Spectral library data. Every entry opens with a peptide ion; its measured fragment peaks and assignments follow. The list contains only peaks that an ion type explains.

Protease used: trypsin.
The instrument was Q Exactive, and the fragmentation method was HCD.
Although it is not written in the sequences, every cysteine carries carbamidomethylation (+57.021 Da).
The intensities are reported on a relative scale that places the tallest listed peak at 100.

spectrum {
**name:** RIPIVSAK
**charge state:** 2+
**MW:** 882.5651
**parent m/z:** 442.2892
Peak;m/z;I(rel);Annotation
1;70.066;35;imm. P
2;72.081;72;imm. V
3;84.081;55;imm. K-NH3
4;86.097;68;imm. L/I
5;101.107;7;imm. K
6;112.087;8;imm. R-NH3
7;129.102;100;y1-H2O
8;130.086;46;y1-NH3
9;147.112;99;y1
10;200.139;9;y2-H2O
11;201.123;10;y2-NH3
12;211.144;9;IP internal
13;218.149;35;y2
14;270.192;8;b2
15;305.180;38;y3
16;324.711;21;b6-H2O 2+
17;404.249;8;y4
18;433.284;12;precursor-H2O 2+
19;433.779;13;precursor-NH3 2+
20;480.327;33;b4
21;551.400;17;a5
22;579.396;38;b5
23;614.382;11;y6
24;648.417;18;b6-H2O
25;666.428;28;b6
26;709.466;25;a7
27;737.464;35;b7
}
Assignment confidence: confident, 99%

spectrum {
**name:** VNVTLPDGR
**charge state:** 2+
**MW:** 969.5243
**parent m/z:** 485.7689
Peak;m/z;I(rel);Annotation
1;70.066;34;imm. P
2;72.081;78;imm. V
3;74.061;8;imm. T
4;86.097;54;imm. L/I
5;88.039;3;imm. D
6;112.087;3;imm. R-NH3
7;173.128;5;VT-CO internal
8;175.118;13;y1
9;186.123;17;a2
10;187.143;37;TL-CO internal
11;197.091;13;b2-NH3
12;197.128;5;TL-H2O internal
13;201.123;8;VT internal
14;214.118;100;b2
15;215.138;8;TL internal
16;232.139;42;y2
17;313.185;9;b3
18;396.225;4;b4-H2O
19;397.207;6;b4-NH3
20;414.235;4;b4
21;444.218;50;y4
22;476.760;3;precursor-H2O 2+
23;557.302;31;y5
24;658.349;74;y6
25;757.416;41;y7
26;871.458;7;y8
}
Assignment confidence: confident, 99%

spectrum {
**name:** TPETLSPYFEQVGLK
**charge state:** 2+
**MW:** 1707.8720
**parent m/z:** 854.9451
Peak;m/z;I(rel);Annotation
1;120.080;8;imm. F
2;129.102;9;y1-H2O
3;136.075;9;imm. Y
4;147.112;8;y1
5;171.112;17;a2
6;199.107;28;b2
7;227.101;19;PE internal
8;310.138;21;b3-H2O
9;317.218;14;y3
10;328.149;33;b3
11;411.185;22;b4-H2O
12;416.285;9;y4
13;429.196;31;b4
14;441.234;8;PETL internal
15;514.286;13;a5
16;524.269;23;b5-H2O
17;528.262;6;PETLS internal
18;540.788;7;y9 2+
19;542.280;18;b5
20;544.344;8;y5
21;611.302;16;b6-H2O
22;629.311;19;b6
23;673.382;7;y6
24;764.359;7;PYFEQV internal
25;795.412;9;y14-H2O 2+
26;804.421;11;y14 2+
27;845.934;14;precursor-H2O 2+
28;983.516;6;y8
29;1063.551;5;y9-NH3
30;1080.567;100;y9
31;1167.599;81;y10
32;1280.683;24;y11
33;1381.730;20;y12
34;1510.771;10;y13
}
Assignment confidence: confident, 99%

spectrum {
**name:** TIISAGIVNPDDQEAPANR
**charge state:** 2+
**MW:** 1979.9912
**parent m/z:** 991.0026
Peak;m/z;I(rel);Annotation
1;175.118;9;y1
2;187.143;19;a2
3;215.138;28;b2
4;289.160;5;y2
5;328.222;8;b3
6;329.180;13;ISAG internal
7;397.244;7;b4-H2O
8;415.253;5;b4
9;457.249;68;y4
10;468.279;10;b5-H2O
11;515.317;5;a6
12;525.302;29;b6-H2O
13;528.286;22;y5
14;543.311;27;b6
15;628.399;8;a7
16;638.384;17;b7-H2O
17;656.394;17;b7
18;737.453;8;b8-H2O
19;755.463;9;b8
20;785.385;15;y7
21;869.506;5;b9
22;900.412;13;y8
23;1015.437;6;y9
24;1112.491;100;y10
25;1209.509;8;y11-NH3
26;1226.534;94;y11
27;1325.602;79;y12
28;1438.684;12;y13
29;1495.705;41;y14
30;1566.745;11;y15
31;1653.778;17;y16
32;1766.852;4;y17
}
Assignment confidence: confident, 99%

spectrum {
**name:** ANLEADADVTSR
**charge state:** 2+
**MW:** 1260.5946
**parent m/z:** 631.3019
Peak;m/z;I(rel);Annotation
1;102.055;4;imm. E
2;158.092;5;a2
3;169.060;15;b2-NH3
4;175.118;9;y1
5;186.087;91;b2
6;200.138;6;NL-CO internal
7;215.138;12;LE-CO internal
8;228.133;6;NL internal
9;243.133;18;LE internal
10;262.150;4;y2
11;271.174;6;a3
12;282.144;4;b3-NH3
13;299.170;27;b3
14;314.170;5;LEA internal
15;357.173;3;NLE internal
16;363.197;11;y3
17;400.219;4;a4
18;411.187;10;b4-NH3
19;428.216;9;b4
20;462.264;15;y4
21;482.221;3;y9 2+
22;538.767;3;y10 2+
23;577.292;15;y5
24;622.295;3;precursor-H2O 2+
25;648.327;28;y6
26;763.354;47;y7
27;816.381;2;y8-H2O
28;834.390;100;y8
29;945.424;7;y9-H2O
30;963.433;65;y9
31;1076.517;24;y10
}
Assignment confidence: confident, 99%

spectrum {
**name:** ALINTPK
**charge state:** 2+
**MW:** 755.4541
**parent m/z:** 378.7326
Peak;m/z;I(rel);Annotation
1;70.066;38;imm. P
2;74.061;9;imm. T
3;84.081;12;imm. K-NH3
4;86.097;100;imm. L/I
5;87.056;4;imm. N
6;129.102;17;y1-H2O
7;130.086;6;y1-NH3
8;147.112;11;y1
9;157.133;45;a2
10;185.128;14;b2
11;226.154;3;y2-H2O
12;244.165;30;y2
13;345.213;5;y3
14;459.255;8;y4
15;554.324;4;y5-H2O
16;572.337;26;y5
}
Assignment confidence: confident, 99%